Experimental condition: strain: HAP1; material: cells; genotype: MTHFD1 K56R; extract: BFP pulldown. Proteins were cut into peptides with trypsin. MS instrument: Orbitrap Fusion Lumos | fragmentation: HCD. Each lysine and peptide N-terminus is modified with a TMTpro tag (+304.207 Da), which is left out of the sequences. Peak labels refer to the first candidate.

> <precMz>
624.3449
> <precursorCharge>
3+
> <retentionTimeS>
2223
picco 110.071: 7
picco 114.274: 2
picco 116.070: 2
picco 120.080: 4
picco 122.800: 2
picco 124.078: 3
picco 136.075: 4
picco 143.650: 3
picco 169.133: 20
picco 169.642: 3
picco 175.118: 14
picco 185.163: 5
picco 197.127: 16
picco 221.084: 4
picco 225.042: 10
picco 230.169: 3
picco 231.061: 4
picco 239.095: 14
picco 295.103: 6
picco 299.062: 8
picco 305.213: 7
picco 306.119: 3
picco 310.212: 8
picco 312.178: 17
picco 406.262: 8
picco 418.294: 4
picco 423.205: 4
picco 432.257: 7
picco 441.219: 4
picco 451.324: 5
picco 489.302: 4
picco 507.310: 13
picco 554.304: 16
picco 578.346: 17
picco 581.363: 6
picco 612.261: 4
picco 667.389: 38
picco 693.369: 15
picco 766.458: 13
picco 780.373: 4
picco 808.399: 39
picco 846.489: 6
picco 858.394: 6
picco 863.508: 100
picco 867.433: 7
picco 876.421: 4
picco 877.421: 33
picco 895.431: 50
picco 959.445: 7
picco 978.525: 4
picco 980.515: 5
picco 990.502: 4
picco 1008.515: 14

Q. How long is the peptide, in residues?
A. 14 residues.

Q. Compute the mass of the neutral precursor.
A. 1870.013 Da, obtained as 3 × (m/z − 1.00728).

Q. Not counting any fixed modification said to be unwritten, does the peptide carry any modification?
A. No modification to report.

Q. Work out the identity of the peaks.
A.
ion	m/z
Imm-H	110.071
PV-CO internal	169.133
y1	175.118
PV internal	197.127
DD internal	231.061
intact tag	305.213
LPV internal	310.212
y2	312.178
b1	406.262
y3-H2O	423.205
y7 2+	432.257
y3	441.219
b2-H2O	489.302
b2	507.310
y4	554.304
b3	578.346
y5	667.389
b4	693.369
y6	766.458
b5	808.399
y7-NH3	846.489
y7	863.508
a6	867.433
b6-H2O	877.421
b6	895.431
a7	980.515
b7-H2O	990.502
b7	1008.515

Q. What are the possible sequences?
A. TTADDSLPVLLEHR (prob. 99%)

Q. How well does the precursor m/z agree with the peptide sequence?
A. The theoretical m/z is 624.3446, which gives an error of +0.4 ppm.

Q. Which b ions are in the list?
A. b1, b2, b3, b4, b5, b6 and b7.